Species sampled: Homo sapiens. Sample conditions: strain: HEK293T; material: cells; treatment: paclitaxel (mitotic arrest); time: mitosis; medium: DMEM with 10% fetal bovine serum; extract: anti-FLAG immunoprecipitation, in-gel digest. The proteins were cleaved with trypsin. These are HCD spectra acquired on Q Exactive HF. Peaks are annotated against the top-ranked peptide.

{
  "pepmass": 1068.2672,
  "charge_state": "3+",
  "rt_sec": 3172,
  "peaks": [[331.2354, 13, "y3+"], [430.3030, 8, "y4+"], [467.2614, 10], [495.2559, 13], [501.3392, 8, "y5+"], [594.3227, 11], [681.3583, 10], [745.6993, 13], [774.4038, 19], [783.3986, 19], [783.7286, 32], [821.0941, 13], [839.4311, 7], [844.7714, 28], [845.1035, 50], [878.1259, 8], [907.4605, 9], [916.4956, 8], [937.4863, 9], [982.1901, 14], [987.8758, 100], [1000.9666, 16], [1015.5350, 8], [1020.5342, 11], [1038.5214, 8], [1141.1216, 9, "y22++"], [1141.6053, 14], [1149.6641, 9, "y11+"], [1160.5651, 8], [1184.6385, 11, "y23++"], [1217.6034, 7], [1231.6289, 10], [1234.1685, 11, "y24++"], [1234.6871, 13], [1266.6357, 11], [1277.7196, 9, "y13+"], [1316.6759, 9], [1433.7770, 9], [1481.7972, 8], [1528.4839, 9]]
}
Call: LKPPSNVVSPLEQALSQHGAHGNNLIAVLAK
Reliability: 0.90
PTMs: none | Error: +5.5 ppm | Matched intensity: 13% | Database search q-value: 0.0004 | Protein's organism: Homo sapiens | Residues whose order the peaks leave open: L1-V7, P10-H18, G19-A20, H21-I26, L29-K31